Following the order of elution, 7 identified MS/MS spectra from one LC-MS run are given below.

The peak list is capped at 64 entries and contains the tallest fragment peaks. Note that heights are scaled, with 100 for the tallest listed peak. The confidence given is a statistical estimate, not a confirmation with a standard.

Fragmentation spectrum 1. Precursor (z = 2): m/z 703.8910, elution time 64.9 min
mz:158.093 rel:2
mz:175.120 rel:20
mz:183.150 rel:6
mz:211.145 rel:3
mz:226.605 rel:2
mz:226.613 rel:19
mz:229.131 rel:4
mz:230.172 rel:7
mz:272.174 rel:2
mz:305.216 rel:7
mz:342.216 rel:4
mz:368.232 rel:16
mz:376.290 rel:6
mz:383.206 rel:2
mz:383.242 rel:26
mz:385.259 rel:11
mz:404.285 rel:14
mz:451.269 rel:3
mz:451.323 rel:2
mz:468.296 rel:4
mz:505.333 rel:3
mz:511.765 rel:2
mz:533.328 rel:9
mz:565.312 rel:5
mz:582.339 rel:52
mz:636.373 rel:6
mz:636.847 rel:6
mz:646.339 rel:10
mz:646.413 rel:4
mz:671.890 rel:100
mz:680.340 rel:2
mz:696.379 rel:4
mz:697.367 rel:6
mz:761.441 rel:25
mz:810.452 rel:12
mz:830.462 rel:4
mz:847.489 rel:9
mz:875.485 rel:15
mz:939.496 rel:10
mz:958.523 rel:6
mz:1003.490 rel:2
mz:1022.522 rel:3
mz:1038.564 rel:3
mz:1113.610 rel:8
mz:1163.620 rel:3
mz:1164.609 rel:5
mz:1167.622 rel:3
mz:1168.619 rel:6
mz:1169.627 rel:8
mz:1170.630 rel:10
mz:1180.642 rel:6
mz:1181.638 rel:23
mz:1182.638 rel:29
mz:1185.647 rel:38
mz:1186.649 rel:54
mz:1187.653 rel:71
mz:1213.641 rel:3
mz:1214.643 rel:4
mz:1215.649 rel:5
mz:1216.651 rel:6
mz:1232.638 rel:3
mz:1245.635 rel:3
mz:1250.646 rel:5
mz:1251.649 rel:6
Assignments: 158.093 (y1-17); 175.120 (y1); 305.216 (intact tag); 368.232 (y3-17); 376.290 (a1); 385.259 (y3); 404.285 (b1); 468.296 (y4-64); 505.333 (a2); 533.328 (b2); 582.339 (y5-64); 646.339 (y5); 646.413 (b3); 671.890 (parent-64^2); 697.367 (y6-64); 761.441 (b4); 810.452 (y7-64); 847.489 (a5); 875.485 (b5); 939.496 (y8-64); 958.523 (b6-64); 1003.490 (y8); 1022.522 (b6); 1214.643 (b8-18)
Rank 1: [+304.2071]-VELDNM[+15.9949]PLR, probability 0.99
Formula: C54[13C]7H104N14[15N]2O19S
Precursor error: +8.1 ppm
Bond coverage: 7 of 8
Protein: Non-POU domain-containing octamer-binding protein (Nono, Q99K48)
Order not shown by the fragments: P7-L8

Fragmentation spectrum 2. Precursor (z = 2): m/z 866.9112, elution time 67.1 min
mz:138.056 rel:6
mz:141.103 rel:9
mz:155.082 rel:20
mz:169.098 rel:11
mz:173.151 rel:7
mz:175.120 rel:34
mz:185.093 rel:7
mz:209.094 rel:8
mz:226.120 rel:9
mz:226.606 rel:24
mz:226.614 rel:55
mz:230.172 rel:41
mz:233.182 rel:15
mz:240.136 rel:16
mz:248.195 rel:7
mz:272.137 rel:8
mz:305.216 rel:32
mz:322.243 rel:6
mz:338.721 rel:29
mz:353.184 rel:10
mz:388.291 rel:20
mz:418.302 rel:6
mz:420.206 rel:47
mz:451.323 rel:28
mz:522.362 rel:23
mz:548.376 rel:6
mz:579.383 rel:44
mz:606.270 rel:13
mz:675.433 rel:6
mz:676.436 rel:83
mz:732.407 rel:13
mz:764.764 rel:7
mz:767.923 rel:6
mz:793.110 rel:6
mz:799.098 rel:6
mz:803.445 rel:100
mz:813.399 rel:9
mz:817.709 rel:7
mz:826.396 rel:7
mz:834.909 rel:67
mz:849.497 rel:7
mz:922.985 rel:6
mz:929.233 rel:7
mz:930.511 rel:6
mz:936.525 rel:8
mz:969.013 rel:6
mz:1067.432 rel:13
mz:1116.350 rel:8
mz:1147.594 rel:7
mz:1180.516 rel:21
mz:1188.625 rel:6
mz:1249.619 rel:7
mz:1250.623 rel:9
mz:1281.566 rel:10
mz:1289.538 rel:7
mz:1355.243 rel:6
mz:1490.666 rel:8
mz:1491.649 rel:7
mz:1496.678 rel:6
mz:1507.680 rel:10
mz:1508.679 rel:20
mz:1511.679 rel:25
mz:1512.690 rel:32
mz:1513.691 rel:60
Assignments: 175.120 (y1); 272.137 (y2-17); 305.216 (intact tag); 420.206 (y3); 606.270 (y5); 834.909 (parent-64^2); 1067.432 (y9); 1180.516 (y10); 1249.619 (b9-64); 1250.623 (b9-64 13C); 1281.566 (y11)
Rank 1: [+304.2071]-M[+15.9949]TISNMEADMNR, probability 0.90
Formula: C62[13C]7H118N18[15N]2O25S3
Precursor error: +9.4 ppm
Bond coverage: 6 of 11
Protein: Kinesin-like protein KIF21A (Kif21a, Q9QXL2)
Order not shown by the fragments: S4-E7, A8-D9, M10-N11

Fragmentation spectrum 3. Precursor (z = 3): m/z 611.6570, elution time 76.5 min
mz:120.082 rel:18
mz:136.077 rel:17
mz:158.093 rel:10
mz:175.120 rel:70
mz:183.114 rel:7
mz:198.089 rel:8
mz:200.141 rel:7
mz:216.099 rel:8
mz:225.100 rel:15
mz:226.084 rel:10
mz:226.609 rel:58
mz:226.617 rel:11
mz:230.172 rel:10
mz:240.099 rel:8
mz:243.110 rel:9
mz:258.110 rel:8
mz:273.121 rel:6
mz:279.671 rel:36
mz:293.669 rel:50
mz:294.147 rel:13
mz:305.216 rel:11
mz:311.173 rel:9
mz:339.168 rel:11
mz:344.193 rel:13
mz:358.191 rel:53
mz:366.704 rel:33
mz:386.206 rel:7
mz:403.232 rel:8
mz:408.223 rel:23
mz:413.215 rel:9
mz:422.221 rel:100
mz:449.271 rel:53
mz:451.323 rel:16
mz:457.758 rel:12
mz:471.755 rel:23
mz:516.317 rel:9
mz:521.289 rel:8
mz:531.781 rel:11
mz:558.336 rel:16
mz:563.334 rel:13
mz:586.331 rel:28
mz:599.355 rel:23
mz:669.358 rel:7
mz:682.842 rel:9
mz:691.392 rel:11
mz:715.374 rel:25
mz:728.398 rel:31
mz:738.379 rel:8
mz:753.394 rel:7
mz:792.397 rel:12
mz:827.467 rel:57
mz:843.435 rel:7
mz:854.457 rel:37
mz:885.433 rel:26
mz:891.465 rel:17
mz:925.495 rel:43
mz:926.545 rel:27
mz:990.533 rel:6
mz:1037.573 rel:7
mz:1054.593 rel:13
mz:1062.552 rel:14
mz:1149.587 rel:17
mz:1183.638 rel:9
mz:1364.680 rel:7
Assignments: 158.093 (y1-17); 175.120 (y1); 240.099 (EQ-18 internal); 258.110 (EQ internal); 273.121 (y2-17); 293.669 (b3^2); 305.216 (intact tag); 358.191 (b4^2); 386.206 (y3-17); 403.232 (y3); 413.215 (b5-18^2); 422.221 (b5^2); 449.271 (b2); 471.755 (b6^2); 516.317 (y4); 521.289 (b7^2); 558.336 (a3); 586.331 (b3); 599.355 (y5-64); 715.374 (b4); 728.398 (y6-64); 792.397 (y6); 827.467 (y7-64); 843.435 (b5); 891.465 (y7); 990.533 (y8); 1054.593 (y9-64); 1183.638 (y10-64)
Rank 1: [+304.2071]-SGHEQVVEM[+15.9949]LLDR, probability 0.99
Formula: C71[13C]7H130N20[15N]2O26S
Precursor error: +3.8 ppm
Bond coverage: 9 of 12
Protein: Ankyrin-3 (Ank3, G5E8K5)
Order not shown by the fragments: S1-G2, E8-M9, L11-D12

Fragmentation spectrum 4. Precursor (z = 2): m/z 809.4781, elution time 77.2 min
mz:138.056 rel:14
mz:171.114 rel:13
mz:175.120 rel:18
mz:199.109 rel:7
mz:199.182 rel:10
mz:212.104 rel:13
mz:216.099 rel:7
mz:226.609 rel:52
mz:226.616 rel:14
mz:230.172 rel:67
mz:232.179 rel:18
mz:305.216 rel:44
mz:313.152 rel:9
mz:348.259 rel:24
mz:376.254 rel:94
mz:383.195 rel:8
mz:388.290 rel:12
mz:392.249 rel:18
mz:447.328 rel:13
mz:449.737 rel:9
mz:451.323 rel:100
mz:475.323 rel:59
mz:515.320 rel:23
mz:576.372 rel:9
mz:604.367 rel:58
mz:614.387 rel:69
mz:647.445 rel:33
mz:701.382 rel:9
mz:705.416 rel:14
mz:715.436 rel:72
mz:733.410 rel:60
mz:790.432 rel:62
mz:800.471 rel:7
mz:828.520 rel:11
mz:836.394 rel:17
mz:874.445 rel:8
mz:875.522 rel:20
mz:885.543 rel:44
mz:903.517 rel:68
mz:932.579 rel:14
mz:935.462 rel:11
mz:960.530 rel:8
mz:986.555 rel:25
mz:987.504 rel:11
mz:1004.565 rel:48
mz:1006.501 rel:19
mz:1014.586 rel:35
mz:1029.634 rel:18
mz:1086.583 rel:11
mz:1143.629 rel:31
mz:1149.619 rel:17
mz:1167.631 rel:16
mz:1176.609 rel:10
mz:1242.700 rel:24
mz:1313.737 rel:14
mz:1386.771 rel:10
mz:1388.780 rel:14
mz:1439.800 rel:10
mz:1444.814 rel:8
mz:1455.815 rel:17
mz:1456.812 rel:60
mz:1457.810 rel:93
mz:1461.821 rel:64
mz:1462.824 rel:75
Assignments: 171.114 (GL internal); 305.216 (intact tag); 348.259 (a1); 376.254 (b1); 447.328 (a2); 451.323 (y1); 475.323 (b2); 576.372 (a3); 604.367 (b3); 614.387 (y2); 705.416 (a4); 715.436 (y3); 733.410 (b4); 790.432 (b5); 800.471 (parent-18^2); 828.520 (y4); 875.522 (a6); 885.543 (y5); 903.517 (b6); 986.555 (b7-18); 1004.565 (b7); 1014.586 (y6); 1143.629 (y7); 1149.619 (b8-18); 1167.631 (b8); 1242.700 (y8)
Rank 1: [+304.2071]-AVEEGLTYK[+304.2071], probability 0.99
Formula: C61[13C]14H122N12[15N]4O22
Precursor error: +9.0 ppm
Bond coverage: 8 of 8
Protein: RRP12-like protein (Rrp12, Q6P5B0)
Order not shown by the fragments: none
Likely interfering peptide: [+304.2071]-SPPDQSAVPNTPPSTPVK[+304.2071]/3 at m/z 809.79, with 647.445 (y3); 701.382 (b4); 932.579 (y6); 1029.634 (y7); 1086.583 (b8)

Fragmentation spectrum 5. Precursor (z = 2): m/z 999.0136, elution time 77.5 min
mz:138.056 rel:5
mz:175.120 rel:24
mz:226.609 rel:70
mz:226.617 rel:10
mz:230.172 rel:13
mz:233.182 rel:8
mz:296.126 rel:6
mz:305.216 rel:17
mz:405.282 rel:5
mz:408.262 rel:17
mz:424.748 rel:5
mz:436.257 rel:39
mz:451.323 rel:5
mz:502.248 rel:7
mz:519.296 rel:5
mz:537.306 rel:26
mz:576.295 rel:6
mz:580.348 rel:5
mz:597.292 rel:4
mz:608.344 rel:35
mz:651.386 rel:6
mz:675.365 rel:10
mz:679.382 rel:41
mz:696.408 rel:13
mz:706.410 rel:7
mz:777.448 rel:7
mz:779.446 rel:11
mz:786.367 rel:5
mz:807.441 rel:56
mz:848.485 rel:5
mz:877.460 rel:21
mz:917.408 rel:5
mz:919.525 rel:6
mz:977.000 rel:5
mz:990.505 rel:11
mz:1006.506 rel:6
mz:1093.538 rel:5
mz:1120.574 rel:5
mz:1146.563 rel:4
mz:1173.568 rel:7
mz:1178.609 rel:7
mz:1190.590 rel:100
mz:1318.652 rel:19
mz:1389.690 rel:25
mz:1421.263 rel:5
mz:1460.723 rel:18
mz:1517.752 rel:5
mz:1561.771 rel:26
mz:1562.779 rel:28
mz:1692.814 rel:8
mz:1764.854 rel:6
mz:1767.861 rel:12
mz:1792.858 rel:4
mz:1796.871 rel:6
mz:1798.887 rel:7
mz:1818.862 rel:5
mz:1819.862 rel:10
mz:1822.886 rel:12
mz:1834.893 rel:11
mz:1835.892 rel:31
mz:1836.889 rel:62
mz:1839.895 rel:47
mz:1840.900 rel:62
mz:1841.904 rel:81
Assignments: 175.120 (y1); 305.216 (intact tag); 408.262 (a1); 436.257 (b1); 502.248 (y4-17); 519.296 (b2-18); 537.306 (b2); 576.295 (y5); 580.348 (a3); 608.344 (b3); 651.386 (a4); 675.365 (y6); 679.382 (b4); 779.446 (a5); 807.441 (b5); 877.460 (y8); 990.505 (parent-17^2); 1006.506 (y9); 1093.538 (y10); 1120.574 (b8); 1173.568 (y11-17); 1190.590 (y11); 1318.652 (y12); 1389.690 (y13); 1460.723 (y14); 1561.771 (y15); 1562.779 (y15 13C)
Rank 1: [+304.2071]-MTAAQPSETTVGNMVR, probability 0.99
Formula: C76[13C]7H142N22[15N]2O28S2
Precursor error: +4.2 ppm
Bond coverage: 11 of 15
Protein: Translation initiation factor eIF2B subunit beta (Eif2b2, Q99LD9)
Order not shown by the fragments: G12-V15

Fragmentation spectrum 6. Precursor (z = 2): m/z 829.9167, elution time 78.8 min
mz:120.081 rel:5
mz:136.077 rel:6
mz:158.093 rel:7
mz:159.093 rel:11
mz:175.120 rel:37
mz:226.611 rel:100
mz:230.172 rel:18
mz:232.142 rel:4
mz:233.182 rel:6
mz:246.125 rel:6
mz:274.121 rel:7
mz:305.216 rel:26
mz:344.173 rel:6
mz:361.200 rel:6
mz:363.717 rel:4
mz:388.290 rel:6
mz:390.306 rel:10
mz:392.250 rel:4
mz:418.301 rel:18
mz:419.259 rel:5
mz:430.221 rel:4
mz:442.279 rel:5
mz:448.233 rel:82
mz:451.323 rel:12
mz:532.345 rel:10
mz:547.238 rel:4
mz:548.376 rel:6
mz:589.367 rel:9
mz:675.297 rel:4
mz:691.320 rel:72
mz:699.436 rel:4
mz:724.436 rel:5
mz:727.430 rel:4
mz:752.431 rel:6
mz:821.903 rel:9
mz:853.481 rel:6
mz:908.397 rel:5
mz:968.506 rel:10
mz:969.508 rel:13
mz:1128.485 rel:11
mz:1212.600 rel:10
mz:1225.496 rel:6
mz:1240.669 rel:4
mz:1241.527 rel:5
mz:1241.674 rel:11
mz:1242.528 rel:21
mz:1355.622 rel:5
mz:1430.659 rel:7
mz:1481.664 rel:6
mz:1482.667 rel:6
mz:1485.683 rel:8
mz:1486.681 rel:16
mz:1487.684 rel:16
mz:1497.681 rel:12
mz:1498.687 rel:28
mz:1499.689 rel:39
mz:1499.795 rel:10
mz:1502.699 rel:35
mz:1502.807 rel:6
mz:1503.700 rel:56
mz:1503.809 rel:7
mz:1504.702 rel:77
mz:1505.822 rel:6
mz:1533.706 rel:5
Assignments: 136.077 (imm Y); 158.093 (y1-17); 159.093 (imm W); 175.120 (y1); 305.216 (intact tag); 344.173 (y2-17); 361.200 (y2); 390.306 (a1); 418.301 (b1); 430.221 (y3-18); 448.233 (y3); 532.345 (b2); 589.367 (b3); 691.320 (y6); 724.436 (a4); 752.431 (b4); 853.481 (b5); 968.506 (b6); 1241.527 (y11)
Rank 1: [+304.2071]-LNGYTDAGDSWR, probability 0.99
Formula: C66[13C]7H108N18[15N]2O24
Precursor error: +10.1 ppm
Bond coverage: 9 of 11
Protein: Angiotensin-converting enzyme (Ace, P09470)
Order not shown by the fragments: A7-D9

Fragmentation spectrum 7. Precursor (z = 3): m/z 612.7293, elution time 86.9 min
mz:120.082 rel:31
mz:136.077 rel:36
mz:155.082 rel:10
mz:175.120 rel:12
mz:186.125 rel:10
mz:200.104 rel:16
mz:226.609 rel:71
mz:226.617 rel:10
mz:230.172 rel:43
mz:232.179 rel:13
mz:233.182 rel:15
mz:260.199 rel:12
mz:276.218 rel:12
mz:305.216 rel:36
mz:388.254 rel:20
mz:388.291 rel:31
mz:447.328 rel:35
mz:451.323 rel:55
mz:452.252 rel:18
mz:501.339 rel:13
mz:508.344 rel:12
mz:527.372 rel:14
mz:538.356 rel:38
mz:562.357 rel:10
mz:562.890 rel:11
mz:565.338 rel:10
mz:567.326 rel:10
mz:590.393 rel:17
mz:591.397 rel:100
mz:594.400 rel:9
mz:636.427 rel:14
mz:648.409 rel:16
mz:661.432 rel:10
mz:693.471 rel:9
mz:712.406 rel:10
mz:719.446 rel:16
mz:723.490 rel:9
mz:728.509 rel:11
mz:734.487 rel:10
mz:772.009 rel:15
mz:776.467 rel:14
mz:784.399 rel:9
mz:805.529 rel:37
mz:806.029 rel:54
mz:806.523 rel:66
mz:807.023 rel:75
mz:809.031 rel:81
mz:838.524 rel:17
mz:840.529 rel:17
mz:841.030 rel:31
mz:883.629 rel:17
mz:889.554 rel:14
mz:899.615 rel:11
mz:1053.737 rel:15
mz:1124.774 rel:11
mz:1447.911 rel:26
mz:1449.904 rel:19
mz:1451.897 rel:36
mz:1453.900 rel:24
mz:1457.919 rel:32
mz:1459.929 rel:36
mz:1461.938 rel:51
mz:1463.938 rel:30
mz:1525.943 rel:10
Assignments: 120.082 (imm F); 305.216 (intact tag); 451.323 (y1); 452.252 (b1); 501.339 (b2-64); 527.372 (y4^2); 562.890 (y5^2); 565.338 (b2); 591.397 (parent-64^3); 636.427 (y6^2); 648.409 (b3-64); 712.406 (b3); 719.446 (b4-64); 776.467 (b5-64); 883.629 (y2); 889.554 (b6-64); 1053.737 (y4); 1124.774 (y5)
Rank 1: [+304.2071]-M[+15.9949]IFAGIK[+304.2071]K[+304.2071], probability 0.90
Formula: C67[13C]21H149N13[15N]6O19S
Precursor error: +7.4 ppm
Bond coverage: 6 of 7
Order not shown by the fragments: G5-I6

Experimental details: Sample: Mus musculus. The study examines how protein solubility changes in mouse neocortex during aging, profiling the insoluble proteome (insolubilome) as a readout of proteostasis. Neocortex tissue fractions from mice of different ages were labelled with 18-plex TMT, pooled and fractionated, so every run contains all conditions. Conditions of this sample: run type: fraction series; material: neocortex; fraction: basic pH fraction 64. Peptides were produced with trypsin as the protease. The fragmentation method was HCD, and the measurements were made on Orbitrap Exploris 480.